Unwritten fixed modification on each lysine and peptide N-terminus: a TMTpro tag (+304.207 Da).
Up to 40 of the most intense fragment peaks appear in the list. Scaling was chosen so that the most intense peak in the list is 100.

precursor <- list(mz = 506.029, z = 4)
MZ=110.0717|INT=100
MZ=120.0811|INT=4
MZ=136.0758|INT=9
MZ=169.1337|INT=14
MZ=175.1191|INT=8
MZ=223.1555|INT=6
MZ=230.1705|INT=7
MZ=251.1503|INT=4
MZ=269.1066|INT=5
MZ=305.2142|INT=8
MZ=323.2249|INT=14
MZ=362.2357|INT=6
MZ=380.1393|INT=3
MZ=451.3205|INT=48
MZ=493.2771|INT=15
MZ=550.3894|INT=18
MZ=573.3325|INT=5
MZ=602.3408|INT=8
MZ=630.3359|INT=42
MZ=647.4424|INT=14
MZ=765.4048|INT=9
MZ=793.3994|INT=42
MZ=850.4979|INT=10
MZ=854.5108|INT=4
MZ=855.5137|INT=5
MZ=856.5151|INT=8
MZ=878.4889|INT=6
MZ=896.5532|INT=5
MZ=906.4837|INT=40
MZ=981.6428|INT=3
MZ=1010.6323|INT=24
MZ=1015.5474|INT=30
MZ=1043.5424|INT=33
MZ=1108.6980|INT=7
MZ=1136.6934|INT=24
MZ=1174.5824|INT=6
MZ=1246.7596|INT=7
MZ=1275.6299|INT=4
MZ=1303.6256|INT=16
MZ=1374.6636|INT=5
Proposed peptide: GMHYLHMEAPVK, 99%
Monoisotopic mass: 2020.0884 Da
Cleavages seen: 11 of 11
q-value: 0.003
Organism: Homo sapiens
Neutral mass: 2020.087 Da
Fragment annotation:
m/z 451.3205: y1+
m/z 550.3894: y2+
m/z 647.4424: y3+
m/z 362.2357: b1+
m/z 493.2771: b2+
m/z 630.3359: b3+
m/z 793.3994: b4+
m/z 906.4837: b5+
m/z 1043.5424: b6+
m/z 1174.5824: b7+
m/z 1303.6256: b8+
m/z 1374.6636: b9+
m/z 602.3408: a3+
m/z 765.4048: a4+
m/z 878.4889: a5+
m/z 1015.5474: a6+
m/z 1275.6299: a8+
m/z 223.1555: LH-CO internal
m/z 251.1503: LH internal
m/z 269.1066: MH internal
m/z 110.0717: imm H
m/z 136.0758: imm Y
m/z 305.2142: whole tag

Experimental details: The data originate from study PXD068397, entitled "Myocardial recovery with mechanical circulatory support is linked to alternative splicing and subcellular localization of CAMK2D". The sample is from Homo sapiens. Digested with trypsin. What were the spectra measured on? Q Exactive HF-X. Peaks come from MaxQuant's processed lists, in which most multiply charged fragments are given as 1+.